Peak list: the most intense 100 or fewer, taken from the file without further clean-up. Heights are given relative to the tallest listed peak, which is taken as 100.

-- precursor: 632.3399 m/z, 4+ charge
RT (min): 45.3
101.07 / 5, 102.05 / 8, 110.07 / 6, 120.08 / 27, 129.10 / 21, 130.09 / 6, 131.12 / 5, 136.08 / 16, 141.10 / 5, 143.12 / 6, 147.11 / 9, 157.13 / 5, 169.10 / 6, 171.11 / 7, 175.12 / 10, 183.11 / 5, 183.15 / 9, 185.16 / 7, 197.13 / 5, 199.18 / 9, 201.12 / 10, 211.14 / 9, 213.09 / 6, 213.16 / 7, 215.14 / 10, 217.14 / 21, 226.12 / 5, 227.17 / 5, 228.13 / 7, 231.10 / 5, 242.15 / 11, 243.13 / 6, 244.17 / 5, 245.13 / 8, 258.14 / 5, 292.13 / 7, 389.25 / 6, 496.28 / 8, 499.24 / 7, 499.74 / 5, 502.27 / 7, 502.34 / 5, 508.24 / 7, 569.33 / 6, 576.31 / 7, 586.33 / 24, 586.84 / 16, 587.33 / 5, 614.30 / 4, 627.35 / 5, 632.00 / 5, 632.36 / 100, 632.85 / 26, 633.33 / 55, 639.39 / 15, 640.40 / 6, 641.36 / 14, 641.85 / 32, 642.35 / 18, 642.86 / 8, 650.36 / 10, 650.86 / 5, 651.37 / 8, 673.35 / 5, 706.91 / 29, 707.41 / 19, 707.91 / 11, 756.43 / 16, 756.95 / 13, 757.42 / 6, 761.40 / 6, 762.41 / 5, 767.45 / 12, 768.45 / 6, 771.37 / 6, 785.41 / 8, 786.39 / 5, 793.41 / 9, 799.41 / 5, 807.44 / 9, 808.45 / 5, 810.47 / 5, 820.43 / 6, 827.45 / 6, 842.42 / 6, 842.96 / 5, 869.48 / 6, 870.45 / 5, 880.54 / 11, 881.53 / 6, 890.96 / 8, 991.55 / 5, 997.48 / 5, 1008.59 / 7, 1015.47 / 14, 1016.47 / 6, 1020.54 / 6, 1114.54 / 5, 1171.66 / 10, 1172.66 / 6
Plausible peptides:
1. MIKEPADTEVLQYQLQHLTLR, probability 99%
Mods: none
Formula: C112H184N30O34S
Monoisotopic mass: 2525.3312 Da
Matched intensity: 51%
Backbone bonds with an ion: 13 of 20
Neutral mass: 2525.330 Da
Interpreted peaks:
y1 175.12
y3 389.25
y4 502.34
y5 639.39
y6 767.45
y7 880.54
y8 1008.59
y9 1171.66
y9++ 586.33
y10++ 650.36
y11++ 706.91
y12++ 756.43
y19+++ 761.40
b2 245.13
b4 502.27
b9 1015.47
b9++ 508.24
b10 1114.54
y8-NH3 991.55
y8-NH3++ 496.28
y10-H2O++ 641.36
y10-NH3++ 641.85
b9-H2O 997.48
b9-H2O++ 499.24
a2 217.14
int(PA-CO) 141.10
int(PA) 169.10
int(VL-CO) 185.16
int(LT-H2O) 197.13
int(TE-H2O) 213.09
int(VL) 213.16
int(LT) 215.14
int(TE) 231.10
int(LQ) 242.15
int(KE) 258.14
int(QY) 292.13
imm(Q) 101.07
imm(E) 102.05
imm(H) 110.07
imm(Y) 136.08
b9-H2O++ isotope 499.74
y9++ isotope 586.84
y9++ 2nd isotope 587.33
y5 isotope 640.40
y10-NH3++ isotope 642.35
y10-NH3++ 2nd isotope 642.86
y10++ isotope 650.86
y11++ isotope 707.41
y11++ 2nd isotope 707.91
y6 isotope 768.45
b9 isotope 1016.47
y9 isotope 1172.66

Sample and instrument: Recorded for this sample: run type: standard. Fragmented using HCD. Sample: chemically synthesised peptides.